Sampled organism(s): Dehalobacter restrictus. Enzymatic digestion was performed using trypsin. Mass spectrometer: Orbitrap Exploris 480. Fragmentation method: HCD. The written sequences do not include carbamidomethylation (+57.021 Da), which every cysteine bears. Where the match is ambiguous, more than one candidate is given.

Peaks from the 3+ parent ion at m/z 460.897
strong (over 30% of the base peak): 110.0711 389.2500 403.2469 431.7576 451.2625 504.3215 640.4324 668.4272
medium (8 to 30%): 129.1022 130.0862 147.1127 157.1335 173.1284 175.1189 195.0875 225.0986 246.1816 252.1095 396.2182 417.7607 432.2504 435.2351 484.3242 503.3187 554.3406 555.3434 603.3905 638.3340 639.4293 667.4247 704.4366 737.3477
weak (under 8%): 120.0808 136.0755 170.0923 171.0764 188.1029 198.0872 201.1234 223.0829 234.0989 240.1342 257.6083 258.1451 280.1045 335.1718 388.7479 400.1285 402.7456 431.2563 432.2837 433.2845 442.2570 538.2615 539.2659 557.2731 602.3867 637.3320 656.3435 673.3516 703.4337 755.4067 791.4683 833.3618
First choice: HSPIIDDNENVK
Confidence: 90%
Modifications: none
Elemental formula: C58H93N17O22
Calculated monoisotopic mass: 1379.6681 Da
Protein match: Phosphoenolpyruvate synthase (GQ588_12125, A0A857DLT3)
Residues: 63-74
Organism: Dehalobacter restrictus
Measured neutral mass: 1379.669 Da
Ion assignments: 110.0711 -> H immonium; 147.1127 -> y1; 129.1022 -> y1-H2O; 435.2351 -> b4; 130.0862 -> y1-NH3; 246.1816 -> y2; 225.0986 -> b2; 833.3618 -> y7
Probably co-isolated: QSTVASVVK (2+, m/z 459.77): 432.2837 -> y4; 503.3187 -> y5; 602.3867 -> y6; 673.3516 -> b7; 703.4337 -> y7